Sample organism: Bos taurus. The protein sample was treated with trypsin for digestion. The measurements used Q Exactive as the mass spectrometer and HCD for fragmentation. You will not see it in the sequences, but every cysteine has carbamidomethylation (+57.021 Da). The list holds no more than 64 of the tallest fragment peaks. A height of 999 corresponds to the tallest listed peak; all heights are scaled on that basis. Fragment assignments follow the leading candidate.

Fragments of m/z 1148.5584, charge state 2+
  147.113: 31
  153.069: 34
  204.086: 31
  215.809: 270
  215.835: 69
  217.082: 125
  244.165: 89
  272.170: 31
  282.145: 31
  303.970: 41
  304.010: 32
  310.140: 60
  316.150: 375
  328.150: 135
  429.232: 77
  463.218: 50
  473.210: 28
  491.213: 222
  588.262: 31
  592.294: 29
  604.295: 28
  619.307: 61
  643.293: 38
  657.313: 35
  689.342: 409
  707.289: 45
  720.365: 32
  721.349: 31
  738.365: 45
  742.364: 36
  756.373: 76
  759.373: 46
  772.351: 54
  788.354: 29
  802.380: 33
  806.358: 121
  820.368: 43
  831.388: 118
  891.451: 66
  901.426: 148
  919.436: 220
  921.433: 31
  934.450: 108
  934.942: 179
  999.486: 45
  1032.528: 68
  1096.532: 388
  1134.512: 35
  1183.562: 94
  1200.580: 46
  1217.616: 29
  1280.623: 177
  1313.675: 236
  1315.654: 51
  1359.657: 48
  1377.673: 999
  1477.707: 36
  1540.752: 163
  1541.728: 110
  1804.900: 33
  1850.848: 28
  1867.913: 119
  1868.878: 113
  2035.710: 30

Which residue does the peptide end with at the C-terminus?
K (lysine).

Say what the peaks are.
147.113	y1
244.165	y2
619.307	y5
831.388	y7
999.486	y9
1096.532	y10
1183.562	y11
592.294	y11++
1280.623	y12
1377.673	y13
689.342	y13++
1540.752	y14
1867.913	y17
934.450	y17++
217.082	b2
316.150	b3
429.232	b4
756.373	b7
919.436	b8
1200.580	b11
1313.675	y13-CH4SO
1359.657	y13-H2O
1850.848	y17-NH3
738.365	b7-H2O
901.426	b8-H2O
891.451	a8
282.145	internal-PPS
310.140	internal-PTE-H2O
328.150	internal-PTE
473.210	internal-VM(+15.99)EP
491.213	internal-PTEY

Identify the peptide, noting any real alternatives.
1. SEVLPTEYPPSPPAPDVM(+15.99)EPK (0.99)

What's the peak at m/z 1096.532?
Ion y10 is the peak at m/z 1096.532: the last 10 residues (PPAPDVMEPK), charge 1+.